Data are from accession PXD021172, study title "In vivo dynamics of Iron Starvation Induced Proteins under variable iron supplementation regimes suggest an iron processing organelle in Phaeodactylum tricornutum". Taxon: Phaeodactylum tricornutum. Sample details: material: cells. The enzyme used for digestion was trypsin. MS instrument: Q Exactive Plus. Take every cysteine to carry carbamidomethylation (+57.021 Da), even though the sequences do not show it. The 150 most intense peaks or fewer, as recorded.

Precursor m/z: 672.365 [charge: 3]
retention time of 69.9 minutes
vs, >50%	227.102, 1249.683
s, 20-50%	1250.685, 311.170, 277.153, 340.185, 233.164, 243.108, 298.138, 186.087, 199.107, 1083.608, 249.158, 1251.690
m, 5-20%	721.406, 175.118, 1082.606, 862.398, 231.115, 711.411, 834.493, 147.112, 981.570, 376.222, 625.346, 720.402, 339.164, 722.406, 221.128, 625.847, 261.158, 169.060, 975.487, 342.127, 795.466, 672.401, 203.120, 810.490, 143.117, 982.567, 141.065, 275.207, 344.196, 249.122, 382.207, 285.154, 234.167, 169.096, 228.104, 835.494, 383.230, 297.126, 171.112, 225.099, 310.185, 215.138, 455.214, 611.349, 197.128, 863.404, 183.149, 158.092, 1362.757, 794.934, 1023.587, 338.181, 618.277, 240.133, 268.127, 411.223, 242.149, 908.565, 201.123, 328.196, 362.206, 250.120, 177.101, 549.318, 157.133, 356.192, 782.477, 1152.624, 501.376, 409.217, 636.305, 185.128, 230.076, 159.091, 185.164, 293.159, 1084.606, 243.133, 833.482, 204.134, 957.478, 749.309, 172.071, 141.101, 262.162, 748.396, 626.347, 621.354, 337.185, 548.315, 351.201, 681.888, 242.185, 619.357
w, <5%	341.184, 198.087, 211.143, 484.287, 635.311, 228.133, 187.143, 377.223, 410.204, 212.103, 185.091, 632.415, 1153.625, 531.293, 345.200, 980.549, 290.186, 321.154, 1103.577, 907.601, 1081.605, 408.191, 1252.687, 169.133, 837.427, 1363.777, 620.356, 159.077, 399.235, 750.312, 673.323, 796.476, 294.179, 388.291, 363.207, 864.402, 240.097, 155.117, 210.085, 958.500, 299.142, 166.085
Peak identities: 1249.683 -> y10, 1250.685 -> y10 13C, 340.185 -> int(PEI), 243.108 -> b3, 298.138 -> int(APE), 186.087 -> b2, 1251.690 -> y10 13C2, 147.112 -> y1, 625.346 -> y10^2, 339.164 -> b4-NH3, 625.847 -> y10^2 13C, 169.060 -> b2-NH3, 342.127 -> int(PED), 275.207 -> y2, 285.154 -> int(NGL), 225.099 -> b3-H2O, 455.214 -> int(IPED), 158.092 -> a2, 1362.757 -> y11, 794.934 -> y13^2, 1023.587 -> y8, 338.181 -> b4-H2O, 618.277 -> int(PEDLY), 411.223 -> int(LAPE), 242.149 -> int(GLA), 908.565 -> y7, 328.196 -> a4, 356.192 -> b4, 1152.624 -> y9, 501.376 -> y4, 409.217 -> b5-H2O, 748.396 -> b8-H2O, 626.347 -> y10^2 13C2, 681.888 -> y11^2, 635.311 -> b7-H2O, 410.204 -> b5-NH3, 632.415 -> y5, 1153.625 -> y9 13C, 408.191 -> int(LYM), 1252.687 -> y10 13C3, 388.291 -> y3, 299.142 -> int(APE) 13C
Interpretation: ANGLAPEIPEDLYMLIKK, probability 99%
Modified residues: none; Molecular formula: C92H151N21O27S; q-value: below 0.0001; Protein's organism: Phaeodactylum tricornutum; Neutral mass: 2014.073 Da; Residues whose order the peaks leave open: A1-N2, P6-E7, L12-Y13